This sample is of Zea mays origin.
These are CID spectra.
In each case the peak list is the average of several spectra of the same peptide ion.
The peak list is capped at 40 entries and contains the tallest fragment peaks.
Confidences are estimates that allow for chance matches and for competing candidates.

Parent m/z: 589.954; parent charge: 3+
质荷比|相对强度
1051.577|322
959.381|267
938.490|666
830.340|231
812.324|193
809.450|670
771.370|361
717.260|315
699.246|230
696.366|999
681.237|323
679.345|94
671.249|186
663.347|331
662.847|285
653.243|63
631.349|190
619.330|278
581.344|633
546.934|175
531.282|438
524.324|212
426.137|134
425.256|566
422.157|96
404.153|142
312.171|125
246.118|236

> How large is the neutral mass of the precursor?
Mass (neutral) 1766.840 Da, computed as (m/z − 1.00728) × 3.

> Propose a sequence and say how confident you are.
  EPGC(cam)SWIELDGVIHR - secure

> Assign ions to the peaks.
y2 at 312.171, y3 at 425.256, b4-H2O at 426.137, y4 at 524.324, y14^3+ at 546.934, y5 at 581.344, y10^2+ at 619.330, y11^2+ at 662.847, y11^2+ iso1 at 663.347, y6-NH3 at 679.345, y6 at 696.366, b6-H2O at 699.246, b6 at 717.260, y13^2+ at 771.370, y7 at 809.450, b7-H2O at 812.324, b7 at 830.340, y8 at 938.490, b8 at 959.381, y9 at 1051.577